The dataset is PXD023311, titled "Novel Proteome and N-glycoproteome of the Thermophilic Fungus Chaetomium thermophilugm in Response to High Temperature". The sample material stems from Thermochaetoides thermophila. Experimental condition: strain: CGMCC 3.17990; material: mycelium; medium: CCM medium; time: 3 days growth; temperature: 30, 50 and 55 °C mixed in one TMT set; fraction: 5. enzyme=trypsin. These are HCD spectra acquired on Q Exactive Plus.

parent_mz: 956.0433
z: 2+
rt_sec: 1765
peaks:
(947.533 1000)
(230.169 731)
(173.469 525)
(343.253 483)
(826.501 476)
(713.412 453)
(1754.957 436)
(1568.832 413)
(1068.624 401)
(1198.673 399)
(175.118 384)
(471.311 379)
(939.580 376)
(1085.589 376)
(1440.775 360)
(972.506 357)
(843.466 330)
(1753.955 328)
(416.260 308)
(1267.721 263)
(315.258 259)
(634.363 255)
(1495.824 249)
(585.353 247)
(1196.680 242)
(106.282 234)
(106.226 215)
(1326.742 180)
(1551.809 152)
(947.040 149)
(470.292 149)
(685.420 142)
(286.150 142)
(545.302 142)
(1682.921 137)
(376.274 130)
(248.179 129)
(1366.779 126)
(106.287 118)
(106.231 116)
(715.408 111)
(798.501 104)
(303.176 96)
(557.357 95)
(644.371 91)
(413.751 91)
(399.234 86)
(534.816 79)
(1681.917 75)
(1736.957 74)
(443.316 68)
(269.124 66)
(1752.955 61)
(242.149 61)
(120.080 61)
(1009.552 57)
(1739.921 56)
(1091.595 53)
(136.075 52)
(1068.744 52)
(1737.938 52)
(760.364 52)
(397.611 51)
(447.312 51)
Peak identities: 175.118 [y1 +R]; 303.176 [y2 +Q]; 416.260 [y3 +L]; 545.302 [y4 +E]; 644.371 [y5 +V]; 715.408 [y6 +A]; 843.466 [y7 +Q]; 972.506 [y8 +E]; 1085.589 [y9 +L]; 1198.673 [y10 +L]; 1326.742 [y11 +Q]; 1440.775 [y12 +N]; 1568.832 [y13 +Q]; 343.253 [b1 +[TMT6plex]-L]; 471.311 [b2 +Q]; 585.353 [b3 +N]; 713.412 [b4 +Q]; 826.501 [b5 +L]; 939.580 [b6 +L]; 1068.624 [b7 +E]; 1196.680 [b8 +Q]; 1267.721 [b9 +A]; 1366.779 [b10 +V]; 1495.824 [b11 +E]; 1736.957 [b13 +LQ]; 286.150 [y2-NH3]; 399.234 [y3-NH3]; 1551.809 [y13-NH3]; 315.258 [a1]; 443.316 [a2]; 557.357 [a3]; 685.420 [a4]; 798.501 [a5]; 947.040 [precursor-H2O++]; 947.533 [precursor-NH3++]; 242.149 [QL internal]; 230.169 [tag ion]
Interpretation: [TMT6plex]-LQNQLLEQAVELQR
Est. probability: 99%
Could also be: none close
Intensity explained: 74%
Cleavages seen: 13 of 13
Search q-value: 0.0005
From protein: MICOS complex subunit MIC60 (CTHT_0073820, G0SHY5)
Residues: 446-459
Species: Chaetomium thermophilum